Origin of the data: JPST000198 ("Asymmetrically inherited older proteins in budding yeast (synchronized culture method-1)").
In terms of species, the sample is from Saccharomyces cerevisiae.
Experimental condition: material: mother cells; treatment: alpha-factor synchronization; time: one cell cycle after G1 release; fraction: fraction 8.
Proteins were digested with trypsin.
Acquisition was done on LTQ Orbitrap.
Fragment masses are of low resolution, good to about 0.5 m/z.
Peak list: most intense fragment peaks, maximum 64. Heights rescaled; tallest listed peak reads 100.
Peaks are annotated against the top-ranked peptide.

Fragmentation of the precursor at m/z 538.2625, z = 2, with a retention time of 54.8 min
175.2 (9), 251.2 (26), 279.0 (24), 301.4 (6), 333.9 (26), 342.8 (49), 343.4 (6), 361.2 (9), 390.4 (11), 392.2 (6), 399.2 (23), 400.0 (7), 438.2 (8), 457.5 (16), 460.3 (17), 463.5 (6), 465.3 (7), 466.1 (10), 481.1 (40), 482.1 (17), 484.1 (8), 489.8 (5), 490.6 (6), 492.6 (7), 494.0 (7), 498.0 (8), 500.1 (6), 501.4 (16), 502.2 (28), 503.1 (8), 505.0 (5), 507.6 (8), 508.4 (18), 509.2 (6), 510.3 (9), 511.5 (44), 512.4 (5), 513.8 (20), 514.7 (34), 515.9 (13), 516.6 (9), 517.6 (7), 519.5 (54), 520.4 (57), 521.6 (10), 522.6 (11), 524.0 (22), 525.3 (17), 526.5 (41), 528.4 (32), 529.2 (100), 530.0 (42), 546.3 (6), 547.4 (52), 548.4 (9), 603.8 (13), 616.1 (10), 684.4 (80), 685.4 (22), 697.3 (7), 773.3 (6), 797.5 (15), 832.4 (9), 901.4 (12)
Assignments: y_1 at 175.2; y_3 at 361.2; y_4 at 460.3; y_5 at 547.4; y_6 at 684.4; y_6^2+ at 342.8; y_7 at 797.5; y_7^2+ at 399.2; y_8^2+ at 481.1; b_2 at 279.0; b_3 at 392.2; b_5 at 616.1; b_8 at 901.4; b_6-H2O at 697.3; a_2 at 251.2; y_5 isotope at 548.4; y_6 isotope at 685.4
Suggested sequence: DYIHSVADR (0.99)
Modified residues: none | Calculated mass: 1074.5094 Da | Error: +1.0 ppm | Explained intensity: 34% | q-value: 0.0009 | Source protein: Ceramide-binding protein SVF1 (SVF1, Q05515) | Precursor neutral mass: 1074.510 Da